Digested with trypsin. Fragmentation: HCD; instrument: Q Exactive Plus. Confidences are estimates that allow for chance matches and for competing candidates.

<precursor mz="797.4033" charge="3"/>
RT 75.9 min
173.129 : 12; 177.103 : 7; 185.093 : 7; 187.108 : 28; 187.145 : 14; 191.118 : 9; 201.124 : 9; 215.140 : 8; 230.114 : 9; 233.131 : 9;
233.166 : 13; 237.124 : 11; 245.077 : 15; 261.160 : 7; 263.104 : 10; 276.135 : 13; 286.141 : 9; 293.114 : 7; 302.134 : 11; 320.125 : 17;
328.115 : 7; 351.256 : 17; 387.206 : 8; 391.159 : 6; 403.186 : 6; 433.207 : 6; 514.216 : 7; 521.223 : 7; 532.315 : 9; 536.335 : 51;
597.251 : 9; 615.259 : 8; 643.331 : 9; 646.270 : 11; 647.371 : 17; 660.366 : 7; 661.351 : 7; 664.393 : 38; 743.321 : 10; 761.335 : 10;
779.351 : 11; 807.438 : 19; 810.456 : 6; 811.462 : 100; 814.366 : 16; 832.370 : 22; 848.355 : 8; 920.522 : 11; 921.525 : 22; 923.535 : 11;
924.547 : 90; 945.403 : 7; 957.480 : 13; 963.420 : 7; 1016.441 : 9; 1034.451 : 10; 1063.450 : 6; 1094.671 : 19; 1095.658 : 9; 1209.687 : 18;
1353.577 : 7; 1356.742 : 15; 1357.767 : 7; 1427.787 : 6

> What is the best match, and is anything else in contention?
SVDETTQAMAFDGIIFQGQSLK(+4) 99%

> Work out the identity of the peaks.
* 351.256 = y3
* 536.335 = y5
* 664.393 = y6
* 811.462 = y7
* 924.547 = y8
* 1094.671 = y10
* 1209.687 = y11
* 1356.742 = y12
* 1427.787 = y13
* 187.108 = b2
* 302.134 = b3
* 761.335 = b7
* 832.370 = b8
* 963.420 = b9
* 1034.451 = b10
* 1353.577 = b13
* 647.371 = y6-NH3
* 514.216 = b5-H2O
* 615.259 = b6-H2O
* 743.321 = b7-H2O
* 814.366 = b8-H2O
* 945.403 = b9-H2O
* 1016.441 = b10-H2O
* 173.129 = int SL-CO
* 201.124 = int SL
* 230.114 = int TQ
* 233.166 = int IF-CO
* 245.077 = int DE
* 261.160 = int IF
* 263.104 = int FD
* 276.135 = int FQ
* 286.141 = int DGI
* 320.125 = int FDG
* 391.159 = int AFDG
* 433.207 = int FDGI

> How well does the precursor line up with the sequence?
The calculated m/z comes out at 797.3997, for an error of +4.5 ppm.